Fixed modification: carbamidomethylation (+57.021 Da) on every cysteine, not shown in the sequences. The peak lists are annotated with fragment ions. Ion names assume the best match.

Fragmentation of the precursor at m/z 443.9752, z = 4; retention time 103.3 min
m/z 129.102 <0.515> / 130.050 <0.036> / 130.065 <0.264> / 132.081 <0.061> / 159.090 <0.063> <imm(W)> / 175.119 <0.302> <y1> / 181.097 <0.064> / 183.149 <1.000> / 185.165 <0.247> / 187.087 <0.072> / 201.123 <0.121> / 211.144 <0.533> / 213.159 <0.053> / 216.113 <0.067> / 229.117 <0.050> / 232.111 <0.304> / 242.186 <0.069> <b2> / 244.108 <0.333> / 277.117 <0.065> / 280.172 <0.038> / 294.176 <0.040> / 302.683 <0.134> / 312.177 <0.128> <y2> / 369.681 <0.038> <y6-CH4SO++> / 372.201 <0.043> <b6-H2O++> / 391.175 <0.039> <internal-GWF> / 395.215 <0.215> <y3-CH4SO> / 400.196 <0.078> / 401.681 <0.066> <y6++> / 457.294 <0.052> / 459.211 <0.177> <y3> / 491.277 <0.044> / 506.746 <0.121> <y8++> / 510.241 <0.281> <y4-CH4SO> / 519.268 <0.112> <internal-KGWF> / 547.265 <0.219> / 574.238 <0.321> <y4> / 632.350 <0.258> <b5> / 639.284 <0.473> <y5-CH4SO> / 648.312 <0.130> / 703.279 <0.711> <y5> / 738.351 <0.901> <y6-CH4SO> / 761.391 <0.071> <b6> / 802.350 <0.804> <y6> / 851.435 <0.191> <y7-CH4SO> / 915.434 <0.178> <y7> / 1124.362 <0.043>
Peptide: LKGWFEPIVEDM[+15.9949]HR
Assignment confidence: 99%
Modifications: oxidation on M12 | Error: +0.1 ppm | Share of listed intensity explained: 55% | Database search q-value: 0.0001 | Stretches of unproven order: L1-K2, G3-F5

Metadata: The peptides result from digestion with trypsin. Tandem mass spectra were obtained on Q Exactive Plus.